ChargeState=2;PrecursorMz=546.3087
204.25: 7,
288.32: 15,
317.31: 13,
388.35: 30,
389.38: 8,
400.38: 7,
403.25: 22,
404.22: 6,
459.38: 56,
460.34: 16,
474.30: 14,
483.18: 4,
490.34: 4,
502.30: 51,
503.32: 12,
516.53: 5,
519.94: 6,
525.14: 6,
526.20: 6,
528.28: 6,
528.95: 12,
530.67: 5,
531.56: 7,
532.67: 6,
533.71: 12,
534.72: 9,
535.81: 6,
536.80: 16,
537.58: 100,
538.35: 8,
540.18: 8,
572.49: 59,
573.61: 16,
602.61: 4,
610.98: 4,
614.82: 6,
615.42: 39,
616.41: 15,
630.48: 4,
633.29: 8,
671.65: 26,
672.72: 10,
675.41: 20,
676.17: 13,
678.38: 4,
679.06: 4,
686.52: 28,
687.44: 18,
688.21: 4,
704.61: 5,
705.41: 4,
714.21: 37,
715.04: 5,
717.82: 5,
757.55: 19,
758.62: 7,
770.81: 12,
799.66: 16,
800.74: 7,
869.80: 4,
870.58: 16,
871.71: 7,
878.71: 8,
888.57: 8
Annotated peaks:
204.25: y2
317.31: y3
388.35: y4
459.38: y5
572.49: y6
671.65: y7
799.66: y8
400.38: y8²⁺
633.29: b5
888.57: b8
403.25: b3-H2O
502.30: b4-H2O
615.42: b5-H2O
686.52: b6-H2O
757.55: b7-H2O
870.58: b8-H2O
537.58: prec-H2O²⁺
389.38: y4 iso1
460.34: y5 iso1
573.61: y6 iso1
672.72: y7 iso1
758.62: b7-H2O iso1
800.74: y8 iso1
871.71: b8-H2O iso1
Plausible peptides: {"EYQVLAALGK": "99%"}
Chemical formula: C50H82N12O15; Precursor mass error: +0.5 ppm; Share of listed intensity explained: 62%; Stretches of unproven order: E1-Y2, G9-K10

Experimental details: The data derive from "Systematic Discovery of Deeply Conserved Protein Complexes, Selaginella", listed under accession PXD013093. The origin of the sample is Selaginella moellendorffii. Conditions of this sample: run type: fraction series; material: green tissue; extract: native protein extract, size exclusion chromatography; fraction: SEC fraction 06. Protein cleavage by trypsin. The mass spectrometer used for acquisition was Orbitrap Fusion Lumos. Fragment tolerance: 0.5 m/z.